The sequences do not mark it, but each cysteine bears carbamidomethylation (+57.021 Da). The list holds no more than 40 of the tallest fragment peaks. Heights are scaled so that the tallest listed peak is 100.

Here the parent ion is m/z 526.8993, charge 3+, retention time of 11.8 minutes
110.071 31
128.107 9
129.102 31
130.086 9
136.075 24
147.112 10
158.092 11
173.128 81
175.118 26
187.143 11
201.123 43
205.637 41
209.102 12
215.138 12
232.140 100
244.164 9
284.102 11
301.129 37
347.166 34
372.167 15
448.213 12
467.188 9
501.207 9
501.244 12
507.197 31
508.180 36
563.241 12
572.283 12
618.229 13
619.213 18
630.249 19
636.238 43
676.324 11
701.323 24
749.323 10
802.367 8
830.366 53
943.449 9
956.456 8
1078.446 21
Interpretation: TVYHAEEIQ[Deamidated]CN[Deamidated]GR
Match probability: 0.99
Mods: deamidation on Q9 and deamidation on N11
Chemical formula: C65H99N19O25S
Error: -1.2 ppm
Backbone bonds with an ion: 10 of 12
Protein match: Cysteine and glycine-rich protein 3 (Csrp3, P50462)
Residues: 16-28
Organism: Mus musculus
Neutral mass: 1577.676 Da
Explained peaks:
110.071 31 imm(H)
128.107 9 unknown
129.102 31 unknown
130.086 9 unknown
136.075 24 imm(Y)
147.112 10 unknown
158.092 11 y1-NH3
173.128 81 a2
175.118 26 y1
187.143 11 unknown
201.123 43 b2
205.637 41 unknown
209.102 12 int HA
215.138 12 unknown
232.140 100 y2
244.164 9 unknown
284.102 11 unknown
301.129 37 int YH
347.166 34 y3
372.167 15 int YHA
448.213 12 unknown
467.188 9 int HAEE
501.207 9 int YHAE
501.244 12 b4
507.197 31 y4
508.180 36 unknown
563.241 12 unknown
572.283 12 b5
618.229 13 unknown
619.213 18 y5-NH3
630.249 19 unknown
636.238 43 y5
676.324 11 unknown
701.323 24 b6
749.323 10 y6
802.367 8 a7
830.366 53 b7
943.449 9 b8
956.456 8 unknown
1078.446 21 y9

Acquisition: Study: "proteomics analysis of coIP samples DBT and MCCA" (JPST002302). Sample species: Mus musculus. Recorded for this sample: genotype: wild type; treatment: anti-MCCA antibody pull-down. Digestion of the proteins employed trypsin. Instrument: Q Exactive (fragmentation by HCD).